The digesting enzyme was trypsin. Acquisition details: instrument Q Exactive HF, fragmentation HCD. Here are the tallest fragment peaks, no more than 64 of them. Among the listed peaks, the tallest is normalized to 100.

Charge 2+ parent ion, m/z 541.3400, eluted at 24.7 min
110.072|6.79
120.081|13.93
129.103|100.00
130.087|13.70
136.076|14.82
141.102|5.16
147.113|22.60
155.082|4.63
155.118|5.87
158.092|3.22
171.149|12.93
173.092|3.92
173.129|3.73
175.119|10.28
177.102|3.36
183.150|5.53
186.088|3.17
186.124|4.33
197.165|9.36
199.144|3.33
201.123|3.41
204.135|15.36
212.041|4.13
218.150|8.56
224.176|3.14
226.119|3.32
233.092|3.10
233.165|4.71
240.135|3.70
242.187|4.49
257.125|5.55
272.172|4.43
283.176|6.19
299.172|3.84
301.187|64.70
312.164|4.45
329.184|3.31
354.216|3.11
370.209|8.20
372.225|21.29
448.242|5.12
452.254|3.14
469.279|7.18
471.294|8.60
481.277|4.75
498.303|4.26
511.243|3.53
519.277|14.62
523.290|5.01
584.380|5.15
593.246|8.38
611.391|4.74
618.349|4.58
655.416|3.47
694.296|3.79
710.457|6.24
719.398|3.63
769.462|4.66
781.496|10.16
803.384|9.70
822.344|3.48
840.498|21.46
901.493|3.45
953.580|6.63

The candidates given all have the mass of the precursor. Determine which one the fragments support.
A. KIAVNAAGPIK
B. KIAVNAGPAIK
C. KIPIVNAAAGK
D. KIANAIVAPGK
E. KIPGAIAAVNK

Candidate D.

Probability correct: 99%
Fragment assignments:
y1-H2O+	129.10
y1-NH3+	130.09
y1+	147.11
y2-H2O+	186.12
y2+	204.14
b2-H2O+	224.18
int. APG	226.12
b2+	242.19
int. ANA	257.13
y3-H2O+	283.18
int. IAN	299.17
y3+	301.19
y4-H2O+	354.22
int. IANA	370.21
y4+	372.23
y5+	471.29
b5-NH3+	481.28
b5+	498.30
y6+	584.38
b6+	611.39
y7+	655.42
b7+	710.46
y8+	769.46
b8+	781.50
y9+	840.50
y10+	953.58